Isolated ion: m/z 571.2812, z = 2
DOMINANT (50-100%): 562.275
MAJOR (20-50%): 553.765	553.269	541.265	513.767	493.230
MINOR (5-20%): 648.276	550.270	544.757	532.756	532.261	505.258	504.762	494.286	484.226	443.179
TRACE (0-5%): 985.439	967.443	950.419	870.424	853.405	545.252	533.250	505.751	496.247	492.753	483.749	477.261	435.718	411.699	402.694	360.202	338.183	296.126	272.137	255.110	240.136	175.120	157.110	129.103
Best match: DRNFDRYR (prob. 0.99)
Mods: none; Formula: C48H72N18O15; Theoretical neutral mass: 1140.5425 Da; Precursor error: +4.7 ppm; Observed mass: 1140.548 Da
Assignments:
ion	m/z
y1	175.120
y2	338.183
y3	494.286
y6	870.424
y6^2+	435.718
y7^2+	513.767
b2	272.137
b4	533.250
b5	648.276
b6^2+	402.694
b7	967.443
b7^2+	484.226
y1-H2O	157.110
y3-NH3	477.261
y6-NH3	853.405
y7-H2O^2+	504.762
y7-NH3^2+	505.258
b2-NH3	255.110
b7-NH3	950.419
precursor-H2O^2+	562.275

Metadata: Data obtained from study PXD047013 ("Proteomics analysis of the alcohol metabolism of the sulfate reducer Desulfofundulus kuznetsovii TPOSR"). Organism: Desulfofundulus sp. TPOSR. Experimental condition: strain: TPOSR (DSM 110707); genome: GCF_011393055.1; material: cells; treatment: lactate (20 mM) as electron donor; time: mid-exponential phase. Proteins were subjected to digestion with trypsin. Fragment spectra were generated by HCD and measured on Orbitrap Exploris 480.